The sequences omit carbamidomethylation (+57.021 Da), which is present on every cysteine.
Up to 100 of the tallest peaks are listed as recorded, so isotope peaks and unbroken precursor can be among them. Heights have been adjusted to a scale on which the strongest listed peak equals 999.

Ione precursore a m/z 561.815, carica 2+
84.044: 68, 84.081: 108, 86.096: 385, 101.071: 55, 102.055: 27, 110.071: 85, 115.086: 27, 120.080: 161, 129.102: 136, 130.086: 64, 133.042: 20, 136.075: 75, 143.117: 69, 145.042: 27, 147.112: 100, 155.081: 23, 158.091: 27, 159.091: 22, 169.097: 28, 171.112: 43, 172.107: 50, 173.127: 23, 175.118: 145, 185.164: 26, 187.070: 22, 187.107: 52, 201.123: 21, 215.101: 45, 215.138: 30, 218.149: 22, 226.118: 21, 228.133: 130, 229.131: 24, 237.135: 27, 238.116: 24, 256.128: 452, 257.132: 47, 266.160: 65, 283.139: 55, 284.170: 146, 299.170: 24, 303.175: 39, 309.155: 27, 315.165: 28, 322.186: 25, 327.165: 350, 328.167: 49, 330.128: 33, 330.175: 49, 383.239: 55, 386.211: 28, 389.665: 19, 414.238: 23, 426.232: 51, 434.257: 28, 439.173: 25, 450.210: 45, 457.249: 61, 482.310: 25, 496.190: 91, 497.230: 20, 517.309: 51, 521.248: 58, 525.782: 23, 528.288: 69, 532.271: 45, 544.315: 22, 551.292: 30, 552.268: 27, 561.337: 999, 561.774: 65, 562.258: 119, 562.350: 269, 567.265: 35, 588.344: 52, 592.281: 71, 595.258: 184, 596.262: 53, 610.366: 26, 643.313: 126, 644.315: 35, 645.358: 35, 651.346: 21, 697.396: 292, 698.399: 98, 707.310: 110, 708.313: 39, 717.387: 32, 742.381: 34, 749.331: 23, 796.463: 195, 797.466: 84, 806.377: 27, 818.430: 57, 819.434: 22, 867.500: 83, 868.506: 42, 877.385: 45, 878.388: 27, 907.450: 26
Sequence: (+27.99)-NLAVSQVVHK
Posterior probability: 0.85
Close rivals: anything else [0.15]
Mods: formylation on the N-terminus | Calculated monoisotopic mass: 1121.6193 Da | Bonds covered: 8 of 9 | Protein match: Alpha-1-antichymotrypsin (SERPINA3, P01011) | Species: Homo sapiens | Measured neutral mass: 1121.615 Da
Peak assignments: 147.112 y_1, 284.170 y_2, 383.239 y_3, 482.310 y_4, 610.366 y_5, 697.396 y_6, 796.463 y_7, 867.500 y_8, 434.257 y_8^2+, 256.128 b_2, 327.165 b_3, 426.232 b_4, 129.102 y_1-H2O, 130.086 y_1-NH3, 266.160 y_2-H2O, 238.116 b_2-H2O, 309.155 b_3-H2O, 228.133 a_2, 299.170 a_3, 143.117 int(AV-CO), 169.097 int(VS-H2O), 171.112 int(AV), 187.107 int(VS), 237.135 int(VH), 315.165 int(VSQ), 84.044 immonium Q-NH3, 84.081 immonium K-NH3, 86.096 immonium L/I, 101.071 immonium Q, 110.071 immonium H, 257.132 b_2 isotope, 328.167 b_3 isotope, 698.399 y_6 isotope, 797.466 y_7 isotope, 868.506 y_8 isotope

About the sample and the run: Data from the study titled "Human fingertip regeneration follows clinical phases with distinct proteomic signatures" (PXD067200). Sample from Homo sapiens. Digestion of the proteins employed trypsin. The spectra were recorded on Q Exactive HF.